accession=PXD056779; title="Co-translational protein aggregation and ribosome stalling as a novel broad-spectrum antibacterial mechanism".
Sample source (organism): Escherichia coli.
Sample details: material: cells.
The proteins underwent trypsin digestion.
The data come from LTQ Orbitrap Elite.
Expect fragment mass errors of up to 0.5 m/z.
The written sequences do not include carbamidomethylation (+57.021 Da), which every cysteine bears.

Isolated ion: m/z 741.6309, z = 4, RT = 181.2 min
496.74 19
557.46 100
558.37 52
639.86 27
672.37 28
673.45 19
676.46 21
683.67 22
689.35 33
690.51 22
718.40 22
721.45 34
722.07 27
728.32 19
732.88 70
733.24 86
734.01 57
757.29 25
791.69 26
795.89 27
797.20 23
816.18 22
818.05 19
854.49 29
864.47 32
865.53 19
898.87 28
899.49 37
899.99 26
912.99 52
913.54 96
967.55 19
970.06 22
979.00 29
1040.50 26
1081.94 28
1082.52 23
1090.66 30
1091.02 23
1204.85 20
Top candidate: QVGLCHSVQGTAEELARDLNIDPATLR
Certainty: 0.90
Mods: only the fixed ones; Mass error: +0.5 ppm; Matched intensity: 27%; Bond coverage: 7 of 26; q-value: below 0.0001; Species: Escherichia coli; Precursor neutral mass: 2962.494 Da; Residues whose order the peaks leave open: Q1-V2, G3-H6, V8-T11, A12-L19, N20-I21, P23-R27
Peak labels: 557.46 -> y5; 672.37 -> y6; 899.49 -> y8; 898.87 -> y16++; 728.32 -> y20+++; 757.29 -> y21+++; 912.99 -> y25+++; 864.47 -> b8-NH3; 967.55 -> b18-H2O++; 865.53 -> b8-NH3 isotope